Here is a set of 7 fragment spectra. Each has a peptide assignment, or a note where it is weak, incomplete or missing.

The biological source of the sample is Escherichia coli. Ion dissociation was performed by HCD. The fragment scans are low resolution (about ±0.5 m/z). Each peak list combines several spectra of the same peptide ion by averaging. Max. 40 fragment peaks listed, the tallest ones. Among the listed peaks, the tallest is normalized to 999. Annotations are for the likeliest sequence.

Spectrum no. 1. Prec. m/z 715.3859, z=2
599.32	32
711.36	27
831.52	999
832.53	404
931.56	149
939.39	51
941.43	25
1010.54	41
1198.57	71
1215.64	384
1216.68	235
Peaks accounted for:
831.52 y7
1215.64 y11
599.32 b6
1198.57 y11-NH3
711.36 b7-NH3
832.53 y7 iso1
1216.68 y11 iso1
ID: ITGNNVEITEALR
ID confidence: about even

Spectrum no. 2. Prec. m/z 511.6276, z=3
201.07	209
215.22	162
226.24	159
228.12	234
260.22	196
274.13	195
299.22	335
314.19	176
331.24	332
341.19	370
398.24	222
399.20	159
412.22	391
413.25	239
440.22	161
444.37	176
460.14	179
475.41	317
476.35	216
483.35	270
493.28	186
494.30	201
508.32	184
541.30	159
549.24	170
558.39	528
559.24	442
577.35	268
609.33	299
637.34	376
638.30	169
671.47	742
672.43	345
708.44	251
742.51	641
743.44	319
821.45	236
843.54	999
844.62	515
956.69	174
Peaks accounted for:
260.22 y2
331.24 y3
444.37 y4
558.39 y5
671.47 y6
742.51 y7
843.54 y8
956.69 y9
577.35 b6
637.34 b13++
314.19 y3-NH3
541.30 y5-NH3
412.22 b5-H2O
549.24 a6
672.43 y6 iso1
743.44 y7 iso1
844.62 y8 iso1
ID: ADVGSFITALNLAIK
ID confidence: almost certain
Protein match: 4-hydroxythreonine-4-phosphate dehydrogenase (pdxA, P19624); Residues whose order the peaks leave open: A1-F6, I14-K15

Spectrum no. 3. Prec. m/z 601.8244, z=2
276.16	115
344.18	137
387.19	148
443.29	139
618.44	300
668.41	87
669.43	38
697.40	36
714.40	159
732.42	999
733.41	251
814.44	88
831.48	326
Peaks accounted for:
276.16 y2
618.44 y5
732.42 y6
831.48 y7
387.19 y3-NH3
714.40 y6-H2O
814.44 y7-NH3
668.41 b6-H2O
344.18 a3
443.29 a4
733.41 y6 iso1
ID: Q[Gln->pyro-Glu]LFVNTLQEK
ID confidence: highly likely
Protein match: Aspartate aminotransferase (aspC, P00509); Residues whose order the peaks leave open: Q1-F3, T6-Q8, E9-K10

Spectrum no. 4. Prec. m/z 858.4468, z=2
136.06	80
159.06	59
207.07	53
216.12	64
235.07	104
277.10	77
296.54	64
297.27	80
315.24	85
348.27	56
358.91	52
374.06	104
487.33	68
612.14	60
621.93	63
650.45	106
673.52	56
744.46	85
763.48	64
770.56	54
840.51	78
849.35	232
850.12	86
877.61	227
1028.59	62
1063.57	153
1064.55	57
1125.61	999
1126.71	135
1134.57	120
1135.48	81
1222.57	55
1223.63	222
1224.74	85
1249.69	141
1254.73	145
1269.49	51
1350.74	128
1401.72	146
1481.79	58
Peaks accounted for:
673.52 y5
744.46 y6
1028.59 y9
1125.61 y10
1254.73 y11
1401.72 y12
216.12 b2
315.24 b3
840.51 y7-NH3
297.27 b3-H2O
849.35 precursor-H2O++
159.06 imm(W)
1126.71 y10 iso1
ID: QSVFEPGNIAQWIAR
ID confidence: almost certain
Protein match: DNA mismatch repair protein MutL (mutL, P23367); Residues whose order the peaks leave open: Q1-S2, G7-I9, Q11-R15

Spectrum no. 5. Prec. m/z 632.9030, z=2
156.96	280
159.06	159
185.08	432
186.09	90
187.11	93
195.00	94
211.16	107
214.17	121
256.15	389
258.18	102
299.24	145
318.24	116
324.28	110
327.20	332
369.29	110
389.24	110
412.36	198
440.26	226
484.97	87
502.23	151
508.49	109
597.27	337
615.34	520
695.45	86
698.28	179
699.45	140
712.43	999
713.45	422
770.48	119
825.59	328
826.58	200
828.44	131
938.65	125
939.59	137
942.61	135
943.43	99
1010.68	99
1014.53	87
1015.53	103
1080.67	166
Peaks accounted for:
318.24 y3
389.24 y4
502.23 y5
615.34 y6
712.43 y7
825.59 y8
938.65 y9
1080.67 y11
185.08 b2
256.15 b3
327.20 b4
440.26 b5
187.11 y2-NH3
695.45 y7-NH3
299.24 a4
412.36 a5
713.45 y7 iso1
826.58 y8 iso1
ID: LAAALLPLLANGK
ID confidence: almost certain
Protein match: Lipid-A-disaccharide synthase (lpxB, P10441); Residues whose order the peaks leave open: L1-A2, N11-K13

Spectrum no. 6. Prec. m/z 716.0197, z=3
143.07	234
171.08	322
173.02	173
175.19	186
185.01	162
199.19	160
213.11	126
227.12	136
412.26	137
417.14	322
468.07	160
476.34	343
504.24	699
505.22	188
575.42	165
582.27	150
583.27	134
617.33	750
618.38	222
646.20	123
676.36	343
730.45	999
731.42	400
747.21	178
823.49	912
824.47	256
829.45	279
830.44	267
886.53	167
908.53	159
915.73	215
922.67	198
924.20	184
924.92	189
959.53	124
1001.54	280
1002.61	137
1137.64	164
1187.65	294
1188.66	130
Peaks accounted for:
175.19 y1
417.14 y4
504.24 y5
617.33 y6
730.45 y7
829.45 y8
886.53 y9
1001.54 y10
1187.65 y12
646.20 b6
747.21 b7
959.53 b9
922.67 b19++
505.22 y5 iso1
618.38 y6 iso1
731.42 y7 iso1
1002.61 y10 iso1
1188.66 y12 iso1
ID: MDNGLDTVIGEN[Deamidated]GVLLSGGQR
ID confidence: almost certain
Protein match: ATP-dependent lipid A-core flippase (msbA, P60752); Residues whose order the peaks leave open: M1-D6, V8-I9, G10-E11

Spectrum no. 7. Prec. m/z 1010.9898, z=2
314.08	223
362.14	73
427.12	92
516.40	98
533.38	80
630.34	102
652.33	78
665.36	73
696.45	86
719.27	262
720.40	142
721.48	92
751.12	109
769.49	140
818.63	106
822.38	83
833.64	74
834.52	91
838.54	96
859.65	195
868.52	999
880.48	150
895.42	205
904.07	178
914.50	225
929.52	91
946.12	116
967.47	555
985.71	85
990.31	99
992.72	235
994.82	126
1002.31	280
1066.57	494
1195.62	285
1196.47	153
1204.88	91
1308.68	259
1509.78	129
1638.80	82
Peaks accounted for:
880.48 y6
967.47 y7
1066.57 y8
1195.62 y9
1308.68 y10
1509.78 y12
1638.80 y13
868.52 y14++
904.07 y15++
859.65 y14-H2O++
696.45 b7-NH3
1002.31 precursor-H2O++
1196.47 y9 iso1
ID: LTAPESNLEVSYQNYHR
ID confidence: almost certain
Protein match: Protein YdgA (ydgA, P77804); Residues whose order the peaks leave open: L1-T2, S6-N7, Y12-R17